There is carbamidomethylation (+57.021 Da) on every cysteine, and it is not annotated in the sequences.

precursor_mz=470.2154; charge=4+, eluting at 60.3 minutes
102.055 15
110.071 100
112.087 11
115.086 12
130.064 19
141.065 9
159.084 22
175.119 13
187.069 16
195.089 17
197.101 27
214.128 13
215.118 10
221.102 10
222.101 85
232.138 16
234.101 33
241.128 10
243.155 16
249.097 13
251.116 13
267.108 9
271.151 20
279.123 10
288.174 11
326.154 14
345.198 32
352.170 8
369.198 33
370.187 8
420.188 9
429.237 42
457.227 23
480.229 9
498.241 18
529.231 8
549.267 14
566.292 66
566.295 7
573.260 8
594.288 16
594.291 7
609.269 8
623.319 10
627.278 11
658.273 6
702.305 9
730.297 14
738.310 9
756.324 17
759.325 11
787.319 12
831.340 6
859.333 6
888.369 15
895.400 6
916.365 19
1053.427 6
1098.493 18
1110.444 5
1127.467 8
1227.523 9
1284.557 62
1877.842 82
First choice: GRGWHGEGEREEEHGR
Conf.: 99%
Elemental formula: C76H112N30O27
Matched intensity: 63%
Ion assignments: {"102.055": "imm E", "110.071": "imm H", "112.087": "imm R-NH3", "175.119": "y1", "187.069": "int. GE", "195.089": "int. HG", "197.101": "b2-NH3", "214.128": "b2", "215.118": "y2-NH3", "232.138": "y2", "243.155": "a3", "249.097": "int. EH-H2O", "267.108": "int. EH", "271.151": "b3", "326.154": "b6^2+", "352.170": "y3-NH3", "369.198": "y3", "429.237": "a4", "457.227": "b4", "480.229": "y4-H2O", "498.241": "y4", "566.292": "a5", "594.288": "b5", "609.269": "y5-H2O", "627.278": "y5", "702.305": "y12-H2O^2+", "738.310": "y6-H2O", "756.324": "y6", "895.400": "y7-NH3", "1098.493": "y9", "1227.523": "y10", "1284.557": "y11", "1877.842": "parent"}

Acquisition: Conditions of this sample: organism: Hordeum vulgare; strain: Golden Promise; material: embryo; extract: phosphopeptide enrichment (HAMMOC, titania). The protein sample was treated with trypsin for digestion. The data come from TripleTOF 5600.